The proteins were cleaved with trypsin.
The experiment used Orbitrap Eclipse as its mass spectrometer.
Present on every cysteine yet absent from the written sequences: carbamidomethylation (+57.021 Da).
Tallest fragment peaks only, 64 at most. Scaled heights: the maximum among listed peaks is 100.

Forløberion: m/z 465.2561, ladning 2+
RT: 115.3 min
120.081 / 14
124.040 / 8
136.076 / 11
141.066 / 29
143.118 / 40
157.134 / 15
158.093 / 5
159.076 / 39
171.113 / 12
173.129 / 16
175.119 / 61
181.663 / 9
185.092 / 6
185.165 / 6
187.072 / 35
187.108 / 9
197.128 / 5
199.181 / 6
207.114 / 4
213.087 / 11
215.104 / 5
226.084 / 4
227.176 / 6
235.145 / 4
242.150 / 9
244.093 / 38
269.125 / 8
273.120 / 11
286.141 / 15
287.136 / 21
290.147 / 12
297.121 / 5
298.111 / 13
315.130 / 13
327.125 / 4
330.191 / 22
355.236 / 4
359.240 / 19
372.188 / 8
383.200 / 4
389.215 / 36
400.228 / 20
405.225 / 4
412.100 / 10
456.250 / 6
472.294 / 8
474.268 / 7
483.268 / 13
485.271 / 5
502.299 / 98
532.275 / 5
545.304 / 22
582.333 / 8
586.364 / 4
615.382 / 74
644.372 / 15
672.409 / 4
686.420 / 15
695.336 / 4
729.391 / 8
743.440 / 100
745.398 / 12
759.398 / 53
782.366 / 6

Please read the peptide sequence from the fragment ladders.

The precursor's neutral mass is 928.498 Da, given m/z 465.2561 and charge 2+.

y-ion ladder, read starting at the C-terminus, from H2O plus a proton (19.018):
y1 175.119: +156.101 = R
y2 290.147: +115.028 = D
y3 389.215: +99.068 = V
y4 502.299: +113.084 = L/I
y5 615.382: +113.083 = L/I
y6 686.420: +71.038 = A
y7 743.440: +57.020 = G
Mass difference, last y ion to MH+: 186.06 = a gap that may be W, or A + D, or E + G (this step gives no order)

b ladder, starting at 1.007 for a proton, read from the N-terminus:
b ion 187.072: +186.065 = a gap that may be W, or A + D, or E + G (this step gives no order)
b ion 244.093: +57.021 = G
b ion 315.130: +71.037 = A

What the steps support is (186.065 Da)GALLVDR; they leave the rest open. Read L as L or I.

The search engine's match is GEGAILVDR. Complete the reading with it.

GE accounts for the 186.065 gap (calc. 186.064).
The whole peptide comes to 928.498 Da, against 928.498 measured.

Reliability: 0.99
Interpreted peaks: 743.44 (y_7), 502.30 (y_4), 615.38 (y_5), 175.12 (y_1), 159.08 (a_2), 244.09 (b_3), 389.22 (y_3), 187.07 (b_2), 287.14 (a_4), 686.42 (y_6), 315.13 (b_4), 290.15 (y_2), 273.12 (y_2-NH3), 242.15 (int. GAI), 187.11 (int. VD-CO), 372.19 (y_3-NH3), 456.25 (p-H2O 2+), 227.18 (int. IL), 199.18 (int. IL-CO), 158.09 (y_1-NH3), 297.12 (b_4-H2O), 215.10 (int. VD), 485.27 (y_4-NH3), 355.24 (int. GAIL), 226.08 (b_3-H2O)